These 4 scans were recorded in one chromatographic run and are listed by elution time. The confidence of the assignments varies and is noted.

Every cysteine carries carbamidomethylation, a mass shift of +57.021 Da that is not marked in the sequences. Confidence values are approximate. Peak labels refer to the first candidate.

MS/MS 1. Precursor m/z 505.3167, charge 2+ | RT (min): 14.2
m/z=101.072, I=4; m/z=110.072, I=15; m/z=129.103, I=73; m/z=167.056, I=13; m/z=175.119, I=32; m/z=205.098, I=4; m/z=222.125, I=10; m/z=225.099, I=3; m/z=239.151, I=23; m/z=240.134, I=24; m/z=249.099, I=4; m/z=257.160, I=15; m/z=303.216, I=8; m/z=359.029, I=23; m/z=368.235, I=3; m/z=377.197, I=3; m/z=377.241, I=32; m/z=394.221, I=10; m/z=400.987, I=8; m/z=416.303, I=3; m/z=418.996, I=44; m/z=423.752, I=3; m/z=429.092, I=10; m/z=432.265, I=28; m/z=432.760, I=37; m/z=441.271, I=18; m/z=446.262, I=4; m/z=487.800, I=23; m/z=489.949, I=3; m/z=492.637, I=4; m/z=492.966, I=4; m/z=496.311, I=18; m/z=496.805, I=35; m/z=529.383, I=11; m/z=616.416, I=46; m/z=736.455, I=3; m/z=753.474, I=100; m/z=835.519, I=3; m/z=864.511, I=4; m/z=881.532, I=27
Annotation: y1 (175.119), y2 (303.216), y3 (416.303), y4 (529.383), y5 (616.416), y6 (753.474), y6++ (377.241), y7 (881.532), y7++ (441.271), b2 (257.160), b3 (394.221), b7 (835.519), y6-NH3 (736.455), y6-H2O++ (368.235), y7-NH3 (864.511), y7-H2O++ (432.265), y7-NH3++ (432.760), b2-H2O (239.151), b2-NH3 (240.134), b3-NH3 (377.197), precursor-H2O++ (496.311), precursor-NH3++ (496.805), internal HS (225.099), imm Q (101.072), imm H (110.072)
Assignment: KQHSLLKR (0.99)
Theoretical neutral mass: 1008.6192 Da; Mass error: -0.4 ppm

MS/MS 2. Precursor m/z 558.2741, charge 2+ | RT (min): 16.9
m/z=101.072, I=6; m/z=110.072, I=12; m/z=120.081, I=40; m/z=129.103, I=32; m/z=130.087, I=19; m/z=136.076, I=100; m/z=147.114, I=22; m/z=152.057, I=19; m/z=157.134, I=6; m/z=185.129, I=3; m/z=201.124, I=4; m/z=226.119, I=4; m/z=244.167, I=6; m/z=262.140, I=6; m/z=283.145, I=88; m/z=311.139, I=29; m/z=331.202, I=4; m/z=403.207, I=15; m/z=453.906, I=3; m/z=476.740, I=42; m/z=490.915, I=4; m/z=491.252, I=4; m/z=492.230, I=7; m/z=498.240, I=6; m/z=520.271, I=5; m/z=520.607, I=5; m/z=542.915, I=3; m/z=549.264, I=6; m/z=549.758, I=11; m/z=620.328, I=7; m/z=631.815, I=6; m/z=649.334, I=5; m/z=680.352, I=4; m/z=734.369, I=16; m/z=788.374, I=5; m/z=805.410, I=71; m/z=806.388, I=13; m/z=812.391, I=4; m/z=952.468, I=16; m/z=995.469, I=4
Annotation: y1 (147.114), y2 (262.140), y4 (492.230), y5 (620.328), y6 (734.369), y7 (805.410), y7++ (403.207), y8 (952.468), y8++ (476.740), b2 (311.139), y1-H2O (129.103), y1-NH3 (130.087), y7-NH3 (788.374), a2 (283.145), precursor-H2O++ (549.264), precursor-NH3++ (549.758), imm F (120.081), imm Y (136.076)
Assignment: YFANKETDK (0.99)
Theoretical neutral mass: 1114.5295 Da; Mass error: +3.7 ppm

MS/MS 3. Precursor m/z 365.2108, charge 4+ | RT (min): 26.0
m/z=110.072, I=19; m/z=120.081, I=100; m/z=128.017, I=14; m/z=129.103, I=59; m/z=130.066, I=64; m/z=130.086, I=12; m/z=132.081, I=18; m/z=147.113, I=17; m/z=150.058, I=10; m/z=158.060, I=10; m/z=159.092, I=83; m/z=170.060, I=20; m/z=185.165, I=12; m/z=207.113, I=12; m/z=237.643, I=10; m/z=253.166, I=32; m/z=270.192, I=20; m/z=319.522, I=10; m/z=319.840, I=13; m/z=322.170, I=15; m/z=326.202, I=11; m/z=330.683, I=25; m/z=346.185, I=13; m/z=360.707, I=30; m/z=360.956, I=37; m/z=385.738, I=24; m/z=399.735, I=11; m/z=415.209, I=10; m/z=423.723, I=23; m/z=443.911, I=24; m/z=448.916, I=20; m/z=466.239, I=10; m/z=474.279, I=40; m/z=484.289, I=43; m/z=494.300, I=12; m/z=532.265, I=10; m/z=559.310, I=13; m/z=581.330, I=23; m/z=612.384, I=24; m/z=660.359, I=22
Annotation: y1 (147.113), y4 (474.279), y4++ (237.643), y5 (660.359), y5++ (330.683), y6++ (423.723), y10+++ (448.916), b2 (270.192), b4 (484.289), b5 (612.384), b6++ (399.735), y1-H2O (129.103), y1-NH3 (130.086), y5-NH3++ (322.170), y6-NH3++ (415.209), b2-NH3 (253.166), precursor-H2O++++ (360.707), precursor-NH3++++ (360.956), imm W (159.092)
Assignment: LRVDKWWGNRK (0.99)
Theoretical neutral mass: 1456.8052 Da; Mass error: +6.1 ppm

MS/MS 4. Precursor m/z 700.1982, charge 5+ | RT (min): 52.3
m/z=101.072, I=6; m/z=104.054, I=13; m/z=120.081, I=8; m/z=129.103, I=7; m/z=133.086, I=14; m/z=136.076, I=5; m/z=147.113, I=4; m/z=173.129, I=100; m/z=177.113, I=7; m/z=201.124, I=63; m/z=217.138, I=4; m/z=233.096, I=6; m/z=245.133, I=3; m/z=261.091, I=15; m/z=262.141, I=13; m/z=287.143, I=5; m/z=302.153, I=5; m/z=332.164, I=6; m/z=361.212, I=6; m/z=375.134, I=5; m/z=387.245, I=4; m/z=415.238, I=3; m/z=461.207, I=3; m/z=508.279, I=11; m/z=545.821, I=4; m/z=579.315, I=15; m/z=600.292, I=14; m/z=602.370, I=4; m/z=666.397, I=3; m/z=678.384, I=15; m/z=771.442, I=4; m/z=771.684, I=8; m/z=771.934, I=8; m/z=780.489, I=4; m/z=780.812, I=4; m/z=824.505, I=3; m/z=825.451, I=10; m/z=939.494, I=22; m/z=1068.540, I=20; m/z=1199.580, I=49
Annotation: y9++ (545.821), y10++ (602.370), y11++ (666.397), y21+++ (780.489), b2 (245.133), b3 (302.153), b4 (415.238), a2 (217.138), a4 (387.245), imm Q (101.072), imm M (104.054), imm F (120.081)
Assignment: IMGIPEEEQMGLLRVISGVLQLGNIVFKKER (0.60); else something unlisted (0.40)

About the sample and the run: The analysed material came from Homo sapiens. Sample details: strain: HUVEC; material: endothelial cell lysate immunoprecipitate; treatment: VEGF; time: 60 min; extract: control IP (mouse IgG); method: nanoLC-MS/MS Q Exactive, label-free DDA. Enzyme: trypsin. Note that fragmentation was by HCD.